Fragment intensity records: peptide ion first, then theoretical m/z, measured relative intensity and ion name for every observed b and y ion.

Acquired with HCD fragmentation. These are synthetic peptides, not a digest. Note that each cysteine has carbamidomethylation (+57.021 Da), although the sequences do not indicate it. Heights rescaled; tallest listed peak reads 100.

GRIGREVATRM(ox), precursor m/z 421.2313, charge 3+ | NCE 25
166.053 31 y1
214.130 19 b2
270.672 56 b5 2+
335.193 42 b6 2+
420.246 10 b8 2+
423.202 34 y3
468.240 38 y8 2+
470.770 27 b9 2+
494.239 78 y4
524.782 100 y9 2+
548.820 19 b10 2+
593.308 28 y5
722.350 18 y6

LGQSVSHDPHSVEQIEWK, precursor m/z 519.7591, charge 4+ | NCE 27
147.113 5 y1
171.113 14 b2
288.163 2 y4 2+
299.171 3 b3
333.192 24 y2
353.505 1 b10 3+
355.185 1 b7 2+
382.516 3 b11 3+
386.203 1 b4
412.698 13 b8 2+
415.539 1 b12 3+
458.553 3 b13 3+
462.235 8 y3
466.248 8 y7 2+
501.239 2 b14 3+
502.244 3 y12 3+
529.754 4 b10 2+
531.255 1 y13 3+
564.278 2 y14 3+
573.270 3 b11 2+
575.319 8 y4
578.293 8 y9 2+
593.288 8 y15 3+
622.805 2 b12 2+
626.820 100 y10 2+
635.974 8 y16 3+
643.974 2 b17 3+
654.982 57 y17 3+
684.333 2 y11 2+
687.326 11 b13 2+
703.377 6 y5
751.355 15 b14 2+
752.863 6 y12 2+
796.379 9 y13 2+
807.897 2 b15 2+
824.390 4 b8
832.420 11 y6
845.913 3 y14 2+
872.418 1 b16 2+
889.429 12 y15 2+
921.442 1 b9
931.488 4 y7
1018.520 10 y8
1252.632 1 y10

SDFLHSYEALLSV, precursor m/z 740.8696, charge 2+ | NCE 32
118.086 12 y1
203.066 3 b2
205.118 79 y2
318.202 7 y3
350.135 5 b3
463.219 2 b4
490.211 4 b8 2+
525.730 14 b9 2+
582.272 4 b10 2+
600.278 17 b5
687.310 17 b6
850.373 10 b7
979.416 32 b8
1018.520 1 y9
1050.453 100 b9
1163.537 61 b10
1276.621 5 b11

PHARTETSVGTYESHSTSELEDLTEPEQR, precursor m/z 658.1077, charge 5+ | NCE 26
175.119 4 y1
235.119 2 b2
265.137 10 b7 3+
265.140 10 y4 2+
294.147 1 b8 3+
303.178 6 y2
327.170 1 b9 3+
380.185 1 y6 2+
397.201 1 b7 2+
432.220 1 y3
440.717 3 b8 2+
518.762 3 b10 2+
529.273 47 y4
569.286 3 b11 2+
580.936 1 b16 3+
614.619 2 b17 3+
643.629 2 b18 3+
650.818 2 b12 2+
658.315 100 y5
686.643 13 b19 3+
692.347 1 b6
715.339 4 b13 2+
724.338 5 b20 3+
759.363 22 y6
767.352 4 b21 3+
793.395 9 b7
805.695 13 b22 3+
827.384 2 b15 2+
877.072 1 b24 3+
880.427 1 b8
921.424 2 b17 2+
964.940 2 b18 2+
979.496 1 b9
987.474 2 y8
1029.462 16 b19 2+
1086.004 5 b20 2+
1150.525 2 b21 2+
1208.038 6 b22 2+

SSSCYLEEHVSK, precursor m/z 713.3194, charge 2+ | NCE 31
147.113 45 y1
175.071 29 b2
234.145 46 y2
333.213 28 y3
422.134 15 b4
470.272 38 y4
582.771 24 y9 2+
599.315 23 y5
626.287 38 y10 2+
669.803 17 y11 2+
728.357 67 y6
841.441 100 y7
1004.505 87 y8
1164.535 38 y9
1251.567 26 y10

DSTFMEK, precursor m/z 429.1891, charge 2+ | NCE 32
147.113 45 y1
203.066 26 b2
276.155 56 y2
277.636 8 y4 2+
304.114 2 b3
407.196 93 y3
554.264 100 y4
655.312 67 y5
742.344 10 y6

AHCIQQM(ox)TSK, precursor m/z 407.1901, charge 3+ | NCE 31
147.113 19 y1
209.103 82 b2
234.145 42 y2
305.642 7 b5 2+
305.647 7 y5 2+
335.193 34 y3
369.134 100 b3
482.218 65 b4
482.228 65 y4
610.277 29 b5
610.286 29 y5

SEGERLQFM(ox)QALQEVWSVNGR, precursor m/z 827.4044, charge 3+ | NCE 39
175.119 51 y1
217.082 28 b2
232.140 71 y2
346.183 24 y3
400.698 6 b7 2+
445.252 15 y4
474.233 13 b8 2+
532.284 67 y5
547.750 12 b9 2+
559.247 24 b5
647.298 15 b11 2+
672.331 19 b6
718.363 100 y6
800.390 63 b7
817.432 60 y7
946.474 48 y8
947.458 61 b8
1074.533 51 y9
1094.494 30 b9
1153.547 7 b20 2+
1187.617 23 y10
1293.589 12 b11
1406.673 7 b12

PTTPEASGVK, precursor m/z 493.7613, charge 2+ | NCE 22
147.113 18 y1
199.108 53 b2
300.155 30 b3
344.187 6 y7 2+
394.711 12 y8 2+
684.320 9 b7
687.367 100 y7
788.415 96 y8
889.463 36 y9

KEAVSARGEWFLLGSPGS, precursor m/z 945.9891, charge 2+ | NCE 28
163.071 1 y2
258.145 3 b2
260.124 100 y3
329.182 1 b3
347.156 14 y4
404.178 4 y5
428.250 3 b4
515.282 1 b5
517.262 9 y6
557.786 1 b10 2+
586.320 1 b6
630.346 4 y7
631.320 12 b11 2+
687.862 21 b12 2+
688.852 3 y13 2+
742.421 3 b7
744.404 22 b13 2+
772.915 10 b14 2+
777.414 1 y8
816.431 37 b15 2+
817.420 7 y16 2+
864.957 2 b16 2+
893.468 5 b17 2+
928.485 9 b9
1114.564 3 b10
1261.632 5 b11
1374.716 6 b12
1376.696 1 y13
1463.728 2 y14
1487.801 4 b13
1544.822 2 b14
1631.854 2 b15